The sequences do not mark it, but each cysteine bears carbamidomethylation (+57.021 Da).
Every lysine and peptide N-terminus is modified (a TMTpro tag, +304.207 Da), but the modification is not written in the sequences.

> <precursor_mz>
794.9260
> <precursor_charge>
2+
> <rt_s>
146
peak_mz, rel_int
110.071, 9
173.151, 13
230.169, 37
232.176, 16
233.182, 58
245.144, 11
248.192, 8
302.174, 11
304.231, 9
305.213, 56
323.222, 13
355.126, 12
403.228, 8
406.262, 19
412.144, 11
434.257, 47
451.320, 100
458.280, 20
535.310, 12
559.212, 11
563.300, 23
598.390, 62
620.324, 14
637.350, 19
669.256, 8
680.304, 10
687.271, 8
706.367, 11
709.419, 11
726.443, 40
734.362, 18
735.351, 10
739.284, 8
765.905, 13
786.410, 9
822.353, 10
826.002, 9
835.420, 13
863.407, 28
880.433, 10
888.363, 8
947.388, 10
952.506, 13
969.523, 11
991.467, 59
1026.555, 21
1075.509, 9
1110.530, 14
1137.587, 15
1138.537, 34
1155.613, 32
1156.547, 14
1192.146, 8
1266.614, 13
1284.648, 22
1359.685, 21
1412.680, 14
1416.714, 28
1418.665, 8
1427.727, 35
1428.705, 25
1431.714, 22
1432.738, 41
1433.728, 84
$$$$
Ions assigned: 451.320 y1; 598.390 y2; 726.443 y3; 969.523 y5; 1026.555 y6; 434.257 b1; 563.300 b2; 620.324 b3; 734.362 b4; 863.407 b5; 991.467 b6; 1138.537 b7; 709.419 y3-NH3; 952.506 y5-NH3; 1137.587 y7-H2O; 406.262 a1; 535.310 a2; 706.367 a4; 786.410 p-NH3++; 305.213 tag ion
Call: EEGNEQFK (99%)
PTMs: only the fixed ones | Molecular formula: C57[13C]14H111N13[15N]4O23 | Theoretical neutral mass: 1587.8390 Da | Intensity explained: 44% | Cleavages seen: 7 of 7 | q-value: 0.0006 | Protein's organism: Homo sapiens | Precursor neutral mass: 1587.837 Da

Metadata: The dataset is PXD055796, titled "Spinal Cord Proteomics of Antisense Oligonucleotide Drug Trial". Organism of origin: Homo sapiens. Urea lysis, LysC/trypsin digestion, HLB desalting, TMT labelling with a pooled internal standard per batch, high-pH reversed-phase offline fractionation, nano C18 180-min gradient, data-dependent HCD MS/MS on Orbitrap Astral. The sample was digested using trypsin. For these measurements the instrument was Orbitrap Astral and fragmentation was done by HCD.